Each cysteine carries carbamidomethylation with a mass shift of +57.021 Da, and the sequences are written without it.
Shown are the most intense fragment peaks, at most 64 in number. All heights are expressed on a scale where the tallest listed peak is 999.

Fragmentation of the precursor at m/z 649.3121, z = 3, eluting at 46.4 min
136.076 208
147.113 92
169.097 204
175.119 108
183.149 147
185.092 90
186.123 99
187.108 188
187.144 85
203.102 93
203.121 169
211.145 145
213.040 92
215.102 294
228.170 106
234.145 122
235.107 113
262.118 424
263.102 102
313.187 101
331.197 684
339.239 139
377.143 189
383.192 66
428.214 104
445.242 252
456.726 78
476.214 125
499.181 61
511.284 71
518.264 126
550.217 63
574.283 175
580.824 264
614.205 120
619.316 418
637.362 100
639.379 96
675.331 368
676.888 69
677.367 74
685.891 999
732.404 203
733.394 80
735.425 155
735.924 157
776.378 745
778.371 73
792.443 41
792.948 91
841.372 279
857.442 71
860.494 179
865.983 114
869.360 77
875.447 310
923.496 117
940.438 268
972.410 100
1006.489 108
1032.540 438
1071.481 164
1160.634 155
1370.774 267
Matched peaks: 136.076 is imm Y; 147.113 is y1; 211.145 is b2-NH3; 228.170 is b2; 234.145 is y2; 313.187 is y3-H2O; 331.197 is y3; 428.214 is y4-NH3; 445.242 is y4; 499.181 is internal-YGYD; 574.283 is y5; 675.331 is y6; 776.378 is y7; 841.372 is b7; 857.442 is y8-H2O; 875.447 is y8; 940.438 is b8; 1006.489 is y9; 1071.481 is b9
Plausible peptides: {"VKYGYDDVMVTTENPSK": "99%"}
Chemical formula: C85H132N20O30S; Error: +0.3 ppm; Bond coverage: 11 of 16
Probably co-isolated: VDFNVPLKGDKITNTQR, 3+, precursor 649.02. Ions: 175.119 is y1; 215.102 is b2; 476.214 is b4; 518.264 is y4; 619.316 is y5; 732.404 is y6; 860.494 is y7; 1032.540 is y9; 1160.634 is y10; 1370.774 is y12

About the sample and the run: Origin (species): Dreissena polymorpha. Digestion of the proteins employed trypsin. Run on Q Exactive HF.